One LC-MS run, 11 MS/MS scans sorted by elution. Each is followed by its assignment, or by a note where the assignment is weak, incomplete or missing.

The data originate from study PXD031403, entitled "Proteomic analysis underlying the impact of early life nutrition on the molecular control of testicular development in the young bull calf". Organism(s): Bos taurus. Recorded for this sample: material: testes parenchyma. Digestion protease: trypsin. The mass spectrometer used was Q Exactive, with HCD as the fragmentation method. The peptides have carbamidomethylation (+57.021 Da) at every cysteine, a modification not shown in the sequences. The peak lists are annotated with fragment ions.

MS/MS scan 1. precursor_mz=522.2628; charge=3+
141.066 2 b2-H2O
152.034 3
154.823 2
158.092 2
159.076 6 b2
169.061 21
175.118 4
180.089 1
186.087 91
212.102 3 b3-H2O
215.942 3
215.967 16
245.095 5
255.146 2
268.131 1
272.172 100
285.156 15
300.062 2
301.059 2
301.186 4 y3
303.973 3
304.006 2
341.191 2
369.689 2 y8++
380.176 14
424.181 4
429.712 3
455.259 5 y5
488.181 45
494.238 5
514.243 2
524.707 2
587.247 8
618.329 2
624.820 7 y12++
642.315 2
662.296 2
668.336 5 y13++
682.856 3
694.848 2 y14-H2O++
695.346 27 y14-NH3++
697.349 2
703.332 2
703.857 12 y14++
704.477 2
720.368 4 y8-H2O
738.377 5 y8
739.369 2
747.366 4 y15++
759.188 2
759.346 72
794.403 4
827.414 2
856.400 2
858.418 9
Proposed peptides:
1. ASASPRQEPGEPGGPK | 90%
Mods: none
Mass error: +1.6 ppm
Protein match: Jupiter microtubule associated homolog 2 (JPT2, A0AAA9SSJ4)
Location: 152-167
Observed mass: 1563.767 Da
Order not shown by the fragments: P5-E8, P9-E11, P12-G13, G14-K16

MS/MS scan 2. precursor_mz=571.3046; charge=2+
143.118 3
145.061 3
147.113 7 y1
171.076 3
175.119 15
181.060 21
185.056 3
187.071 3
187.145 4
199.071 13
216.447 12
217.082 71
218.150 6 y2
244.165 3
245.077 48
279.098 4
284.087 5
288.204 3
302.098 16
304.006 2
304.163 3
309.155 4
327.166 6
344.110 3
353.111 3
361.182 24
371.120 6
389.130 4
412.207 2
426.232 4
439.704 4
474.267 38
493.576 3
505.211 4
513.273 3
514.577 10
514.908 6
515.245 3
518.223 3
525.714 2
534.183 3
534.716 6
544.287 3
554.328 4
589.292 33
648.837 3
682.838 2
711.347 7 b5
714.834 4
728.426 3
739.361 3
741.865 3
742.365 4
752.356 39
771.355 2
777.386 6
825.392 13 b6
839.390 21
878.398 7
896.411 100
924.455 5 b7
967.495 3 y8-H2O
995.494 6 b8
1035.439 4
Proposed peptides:
1. RYIYDNVAK | 90%
Mods: none
Mass error: +1.7 ppm
Protein match: Reticulocalbin-1 (RCN1, G3N2L2)
Location: 114-122
Observed mass: 1140.595 Da
Order not shown by the fragments: R1-D5

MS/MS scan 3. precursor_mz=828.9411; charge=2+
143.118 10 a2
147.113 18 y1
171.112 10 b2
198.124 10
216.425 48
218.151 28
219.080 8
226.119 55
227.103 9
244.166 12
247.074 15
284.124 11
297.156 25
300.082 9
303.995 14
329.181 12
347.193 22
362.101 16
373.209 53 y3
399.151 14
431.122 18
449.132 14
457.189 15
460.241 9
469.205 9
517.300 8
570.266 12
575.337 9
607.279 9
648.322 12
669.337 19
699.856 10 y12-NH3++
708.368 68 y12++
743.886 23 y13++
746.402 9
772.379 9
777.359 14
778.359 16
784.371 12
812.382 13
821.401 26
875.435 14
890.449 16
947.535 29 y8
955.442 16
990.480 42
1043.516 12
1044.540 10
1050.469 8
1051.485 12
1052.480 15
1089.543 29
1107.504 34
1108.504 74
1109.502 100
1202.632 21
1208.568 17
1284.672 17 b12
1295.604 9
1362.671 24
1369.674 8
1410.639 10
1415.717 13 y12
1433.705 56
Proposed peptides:
1. GLAPNQEPHLQVPEK | 90%
Mods: none
Mass error: +2.7 ppm
Protein match: Transforming acidic coiled-coil containing protein 2 (TACC2, A0A3Q1N9Q2)
Location: 2536-2550
Observed mass: 1655.868 Da
Order not shown by the fragments: G1-L2, P4-E7, P8-V12, P13-E14

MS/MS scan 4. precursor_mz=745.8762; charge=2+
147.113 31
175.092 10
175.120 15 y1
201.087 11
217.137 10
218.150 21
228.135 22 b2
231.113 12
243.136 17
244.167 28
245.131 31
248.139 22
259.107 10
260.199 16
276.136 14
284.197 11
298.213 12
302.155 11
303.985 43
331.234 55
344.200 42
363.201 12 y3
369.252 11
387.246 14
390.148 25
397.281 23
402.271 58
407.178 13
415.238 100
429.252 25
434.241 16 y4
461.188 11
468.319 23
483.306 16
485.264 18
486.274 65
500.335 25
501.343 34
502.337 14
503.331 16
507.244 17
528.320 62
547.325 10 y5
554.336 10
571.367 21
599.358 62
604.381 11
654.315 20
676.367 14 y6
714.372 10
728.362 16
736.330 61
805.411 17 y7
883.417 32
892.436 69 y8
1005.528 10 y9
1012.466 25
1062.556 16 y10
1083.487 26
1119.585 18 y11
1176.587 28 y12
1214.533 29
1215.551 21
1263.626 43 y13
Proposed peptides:
1. LNSGGGLSEELASTR | 99%
Mods: none
Mass error: +0.4 ppm
Protein match: Euchromatic histone lysine methyltransferase 2 (EHMT2, A0ABI0NMW4)
Location: 287-301
Observed mass: 1489.738 Da
Order not shown by the fragments: L1-N2, S13-T14
Probable co-eluting peptide: QFMAETQFSSGEK (2+, m/z 745.33): y1 147.113, b2 276.136, b3 407.178, y5 507.244, y6 654.315, y8 883.417, y9 1012.466

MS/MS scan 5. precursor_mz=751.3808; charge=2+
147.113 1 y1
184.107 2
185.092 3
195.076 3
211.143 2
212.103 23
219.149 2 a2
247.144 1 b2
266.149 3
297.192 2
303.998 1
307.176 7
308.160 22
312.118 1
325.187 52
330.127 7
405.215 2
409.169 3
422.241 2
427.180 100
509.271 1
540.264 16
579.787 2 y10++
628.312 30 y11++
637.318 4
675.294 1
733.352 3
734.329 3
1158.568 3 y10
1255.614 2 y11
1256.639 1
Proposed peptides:
1. VFPPDEIEQVSNK | 90%
Mods: none
Mass error: +0.7 ppm
Protein match: Mitochondrial carrier homolog 1 (MTCH1, A7YY65)
Location: 172-184
Observed mass: 1500.747 Da
Order not shown by the fragments: V1-F2, P4-N12

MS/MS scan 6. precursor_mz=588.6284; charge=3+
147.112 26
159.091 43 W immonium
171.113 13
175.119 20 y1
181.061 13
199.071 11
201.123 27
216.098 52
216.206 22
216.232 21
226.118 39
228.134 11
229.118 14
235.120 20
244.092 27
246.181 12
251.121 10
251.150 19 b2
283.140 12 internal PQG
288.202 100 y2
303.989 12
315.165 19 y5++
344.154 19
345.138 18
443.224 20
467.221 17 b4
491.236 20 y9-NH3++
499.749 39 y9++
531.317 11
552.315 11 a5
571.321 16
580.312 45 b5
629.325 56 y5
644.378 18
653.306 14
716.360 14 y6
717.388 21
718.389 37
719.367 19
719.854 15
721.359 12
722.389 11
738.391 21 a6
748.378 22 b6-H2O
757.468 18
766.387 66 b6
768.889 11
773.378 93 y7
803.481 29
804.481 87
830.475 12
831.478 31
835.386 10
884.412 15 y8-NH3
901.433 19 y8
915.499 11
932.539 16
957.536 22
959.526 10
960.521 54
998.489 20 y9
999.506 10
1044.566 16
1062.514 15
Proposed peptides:
1. LHTDLWPQGSPEDIR | 99%
Mods: none
Mass error: -0.3 ppm
Protein match: Microtubule associated protein 1A (MAP1A, A0A3Q1M9Z4)
Location: 1413-1427
Observed mass: 1762.863 Da
Order not shown by the fragments: L1-H2, T3-D4, P11-D13
Probable co-eluting peptide: SQELWVDVAK (2+, m/z 587.81): y1 147.112, b2 216.098, b3 345.138, y5 531.317, y6 717.388, y7 830.475

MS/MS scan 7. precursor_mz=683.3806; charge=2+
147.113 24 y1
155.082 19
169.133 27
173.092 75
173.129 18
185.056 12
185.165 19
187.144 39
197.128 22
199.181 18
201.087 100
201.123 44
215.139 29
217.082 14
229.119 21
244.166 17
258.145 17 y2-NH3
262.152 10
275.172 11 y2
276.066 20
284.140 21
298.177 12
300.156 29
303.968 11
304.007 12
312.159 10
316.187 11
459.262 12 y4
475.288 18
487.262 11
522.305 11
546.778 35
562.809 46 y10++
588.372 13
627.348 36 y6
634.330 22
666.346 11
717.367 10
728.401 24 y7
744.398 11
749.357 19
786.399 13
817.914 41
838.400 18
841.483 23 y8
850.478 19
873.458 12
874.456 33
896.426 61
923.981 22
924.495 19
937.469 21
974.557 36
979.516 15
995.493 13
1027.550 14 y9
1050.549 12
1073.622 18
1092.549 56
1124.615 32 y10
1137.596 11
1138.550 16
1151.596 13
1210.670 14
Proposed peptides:
1. AAVPWLTPAPSQK | 99%
Mods: none
Mass error: +1.0 ppm
Protein match: Interferon-stimulated 20 kDa exonuclease-like 2 (ISG20L2, Q2YDK1)
Location: 97-109
Observed mass: 1364.747 Da
Order not shown by the fragments: A1-V3, P8-A9, P10-S11
Probable co-eluting peptide: CDPVFDFGTGPR (2+, m/z 684.31): b2 276.066, y5 487.262, y6 634.330, y7 749.357, y8 896.426, y9 995.493, y10 1092.549

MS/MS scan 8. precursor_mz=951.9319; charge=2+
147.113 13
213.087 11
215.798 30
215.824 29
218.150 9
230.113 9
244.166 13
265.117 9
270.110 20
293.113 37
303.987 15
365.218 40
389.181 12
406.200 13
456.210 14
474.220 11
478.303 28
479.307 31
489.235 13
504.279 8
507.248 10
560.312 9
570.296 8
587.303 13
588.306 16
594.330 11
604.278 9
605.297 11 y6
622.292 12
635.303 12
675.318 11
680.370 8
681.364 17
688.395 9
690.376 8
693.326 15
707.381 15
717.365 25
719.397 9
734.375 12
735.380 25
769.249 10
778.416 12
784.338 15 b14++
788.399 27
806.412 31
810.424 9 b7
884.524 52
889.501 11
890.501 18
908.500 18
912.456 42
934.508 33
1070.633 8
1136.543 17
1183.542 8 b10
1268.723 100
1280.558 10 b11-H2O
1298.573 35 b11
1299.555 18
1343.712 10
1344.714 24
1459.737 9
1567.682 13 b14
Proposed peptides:
1. VLQQGHFEEDDPDGFLG | 90%
Mods: none
Mass error: +3.2 ppm
Protein match: Chromosome 7 C19orf67 homolog (C7H19orf67, A0A3Q1N125)
Location: 519-535
Observed mass: 1901.849 Da
Order not shown by the fragments: V1-F7, E8-D10, P12-G14, F15-G17

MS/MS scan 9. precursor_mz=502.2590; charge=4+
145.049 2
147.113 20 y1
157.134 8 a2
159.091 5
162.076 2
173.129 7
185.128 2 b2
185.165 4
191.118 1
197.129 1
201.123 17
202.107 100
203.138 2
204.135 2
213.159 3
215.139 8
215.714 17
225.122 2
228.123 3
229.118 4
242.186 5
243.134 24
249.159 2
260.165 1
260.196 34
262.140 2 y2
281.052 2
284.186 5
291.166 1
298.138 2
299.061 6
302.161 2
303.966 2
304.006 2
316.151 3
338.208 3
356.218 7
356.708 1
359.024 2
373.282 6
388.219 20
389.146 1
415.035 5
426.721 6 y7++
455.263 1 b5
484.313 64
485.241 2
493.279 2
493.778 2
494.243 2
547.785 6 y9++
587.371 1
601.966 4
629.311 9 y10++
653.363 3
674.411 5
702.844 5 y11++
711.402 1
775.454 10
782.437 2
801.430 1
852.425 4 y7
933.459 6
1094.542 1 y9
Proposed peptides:
1. AIQAAFFYLEPRHAEDK | 90%
Mods: none
Mass error: +0.6 ppm
Observed mass: 2005.007 Da
Order not shown by the fragments: A1-I2, Q3-A5, L9-E10, P11-E15

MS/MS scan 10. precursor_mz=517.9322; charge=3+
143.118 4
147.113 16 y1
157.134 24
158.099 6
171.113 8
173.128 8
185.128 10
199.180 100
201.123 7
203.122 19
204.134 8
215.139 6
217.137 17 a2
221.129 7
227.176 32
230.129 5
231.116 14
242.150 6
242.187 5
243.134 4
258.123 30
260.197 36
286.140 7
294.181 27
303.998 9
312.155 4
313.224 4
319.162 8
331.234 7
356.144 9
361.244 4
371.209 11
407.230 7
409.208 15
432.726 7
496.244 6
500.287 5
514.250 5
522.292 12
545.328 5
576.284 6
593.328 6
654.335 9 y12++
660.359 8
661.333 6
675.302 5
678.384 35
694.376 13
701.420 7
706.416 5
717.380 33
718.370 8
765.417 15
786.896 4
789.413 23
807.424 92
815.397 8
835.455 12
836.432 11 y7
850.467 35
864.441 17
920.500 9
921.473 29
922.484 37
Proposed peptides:
1. MLSAEALAEEFGRK | 60%
2. something unlisted | 40%
Observed mass: 1550.775 Da
Probable co-eluting peptide: LGFGDLIDGK (2+, m/z 517.78): b2 171.113, y2 204.134, y3 319.162, y5 545.328, y6 660.359, y7 717.380, y8 864.441, y9 921.473

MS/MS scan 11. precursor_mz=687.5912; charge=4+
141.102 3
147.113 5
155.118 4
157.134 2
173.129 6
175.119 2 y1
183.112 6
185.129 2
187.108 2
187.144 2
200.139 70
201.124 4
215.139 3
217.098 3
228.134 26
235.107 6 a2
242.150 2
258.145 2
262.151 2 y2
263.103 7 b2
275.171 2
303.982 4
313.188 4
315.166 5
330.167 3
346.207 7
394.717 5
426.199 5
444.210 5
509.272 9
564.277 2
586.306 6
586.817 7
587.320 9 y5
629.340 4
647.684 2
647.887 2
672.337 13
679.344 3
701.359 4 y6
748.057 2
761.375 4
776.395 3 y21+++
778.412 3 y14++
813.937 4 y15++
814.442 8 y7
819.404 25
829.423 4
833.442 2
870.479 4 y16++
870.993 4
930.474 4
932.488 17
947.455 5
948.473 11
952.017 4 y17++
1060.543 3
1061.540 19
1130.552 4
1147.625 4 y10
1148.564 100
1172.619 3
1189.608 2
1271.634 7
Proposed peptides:
1. FDSASSSYYLAAHSLPHVINPVESR | 90%
Mods: none
Mass error: +0.2 ppm
Protein match: GPI-anchor transamidase component PIGS (PIGS, Q3SZL5)
Location: 286-310
Observed mass: 2746.336 Da
Order not shown by the fragments: F1-D2, S3-A4, S5-Y8, A12-L15, P16-V18, P21-E23
Probable co-eluting peptide: NISELFYYAQK (2+, m/z 688.35): y1 147.113, b2 228.134, y2 275.171, b3 315.166, y3 346.207, b4 444.210, y4 509.272, y5 672.337, y6 819.404, y7 932.488, y9 1148.564